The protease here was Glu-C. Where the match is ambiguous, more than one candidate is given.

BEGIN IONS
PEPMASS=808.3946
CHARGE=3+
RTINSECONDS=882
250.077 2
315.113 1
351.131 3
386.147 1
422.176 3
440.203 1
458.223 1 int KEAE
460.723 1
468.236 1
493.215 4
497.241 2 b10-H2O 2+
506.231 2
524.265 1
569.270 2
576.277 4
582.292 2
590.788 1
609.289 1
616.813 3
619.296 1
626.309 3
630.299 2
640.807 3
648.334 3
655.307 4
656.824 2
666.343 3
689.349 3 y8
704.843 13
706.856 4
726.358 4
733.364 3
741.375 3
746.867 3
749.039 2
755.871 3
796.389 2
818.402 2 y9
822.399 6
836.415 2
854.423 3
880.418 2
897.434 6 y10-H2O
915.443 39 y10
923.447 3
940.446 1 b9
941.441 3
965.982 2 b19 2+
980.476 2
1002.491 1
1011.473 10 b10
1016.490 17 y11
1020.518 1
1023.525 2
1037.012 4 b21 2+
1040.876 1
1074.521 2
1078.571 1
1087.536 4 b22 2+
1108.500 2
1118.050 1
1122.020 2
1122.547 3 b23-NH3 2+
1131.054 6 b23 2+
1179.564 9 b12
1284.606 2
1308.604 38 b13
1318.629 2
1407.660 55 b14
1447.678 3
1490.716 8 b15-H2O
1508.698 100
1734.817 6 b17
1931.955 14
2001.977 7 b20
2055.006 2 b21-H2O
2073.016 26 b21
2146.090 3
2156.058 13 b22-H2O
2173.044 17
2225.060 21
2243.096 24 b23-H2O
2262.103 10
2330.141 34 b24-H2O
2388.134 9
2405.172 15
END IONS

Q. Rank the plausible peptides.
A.
1. AQDAPKEAEAPAEVTPEPVAATSSG - 99%

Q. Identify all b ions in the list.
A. b9, b10, b12, b13, b14, b17, b19, b20, b21, b22 and b23.

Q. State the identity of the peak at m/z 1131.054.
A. m/z 1131.054 represents b23 2+, namely the first 23 residues (AQDAPKEAEAPAEVTPEPVAATS), charge 2+.

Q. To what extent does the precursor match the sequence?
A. Since the calculated m/z is 808.3906, the error works out to +4.9 ppm.

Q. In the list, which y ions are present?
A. y8, y9, y10 and y11.